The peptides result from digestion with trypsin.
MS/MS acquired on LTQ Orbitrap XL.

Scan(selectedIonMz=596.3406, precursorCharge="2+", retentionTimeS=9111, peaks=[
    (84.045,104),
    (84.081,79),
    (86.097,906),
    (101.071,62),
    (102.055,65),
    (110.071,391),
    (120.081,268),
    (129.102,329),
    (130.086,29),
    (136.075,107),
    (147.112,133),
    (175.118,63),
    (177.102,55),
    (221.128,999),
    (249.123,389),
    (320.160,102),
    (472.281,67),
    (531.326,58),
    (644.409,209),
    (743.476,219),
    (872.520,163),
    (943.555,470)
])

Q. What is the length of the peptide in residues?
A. Residue count: 10.

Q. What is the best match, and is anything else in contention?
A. TFAEVLDRIK
Reliability: 0.99

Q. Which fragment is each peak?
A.
- 147.112: y1
- 531.326: y4
- 644.409: y5
- 743.476: y6
- 872.520: y7
- 943.555: y8
- 472.281: y8^2
- 249.123: b2
- 320.160: b3
- 129.102: y1-H2O
- 130.086: y1-NH3
- 221.128: a2
- 84.045: E-H2O immonium
- 84.081: K-NH3 immonium
- 86.097: L/I immonium
- 102.055: E immonium
- 120.081: F immonium

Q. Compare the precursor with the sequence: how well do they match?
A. Expected m/z 596.3402; deviation +0.6 ppm.

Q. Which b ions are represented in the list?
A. b2 and b3.

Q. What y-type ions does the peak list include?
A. y1, y4, y5, y6, y7 and y8.

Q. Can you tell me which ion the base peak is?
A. What appears at m/z 221.128 is a2, namely the first 2 residues (TF), charge 1+, minus CO.